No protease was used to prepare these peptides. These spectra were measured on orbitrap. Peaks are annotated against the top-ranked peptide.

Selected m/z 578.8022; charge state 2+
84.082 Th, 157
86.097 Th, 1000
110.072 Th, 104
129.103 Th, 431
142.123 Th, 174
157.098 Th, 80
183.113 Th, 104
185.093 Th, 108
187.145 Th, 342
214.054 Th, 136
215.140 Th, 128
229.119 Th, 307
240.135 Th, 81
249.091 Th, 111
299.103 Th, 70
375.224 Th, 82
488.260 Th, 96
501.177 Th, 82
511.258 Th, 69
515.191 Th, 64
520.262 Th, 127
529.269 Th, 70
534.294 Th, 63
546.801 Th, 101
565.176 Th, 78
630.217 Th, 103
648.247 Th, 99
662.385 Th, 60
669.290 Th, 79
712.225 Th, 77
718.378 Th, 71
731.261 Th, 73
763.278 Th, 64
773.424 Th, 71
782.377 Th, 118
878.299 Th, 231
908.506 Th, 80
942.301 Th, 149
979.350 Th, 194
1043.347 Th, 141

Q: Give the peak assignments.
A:
y3: 375.224
y7: 908.506
b2: 249.091
b5: 669.290
b6: 782.377
b8++: 520.262
y2-H2O: 229.119
b2-CH4SO: 185.093
b6-CH4SO: 718.378
b8-H2O++: 511.258
p-CH4SO++: 546.801
int EKYL: 534.294
imm. K-NH3: 84.082
imm. L/I: 86.097

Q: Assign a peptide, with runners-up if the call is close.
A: TM[+15.9949]EKYLKEV
ID confidence: 99%
Could also be: nothing close

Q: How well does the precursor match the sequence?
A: The computed m/z is 578.7996; the error is therefore +4.6 ppm.

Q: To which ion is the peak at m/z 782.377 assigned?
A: The ion b6 gives the peak at m/z 782.377; it corresponds to the first 6 residues (TMEKYL), charge 1+.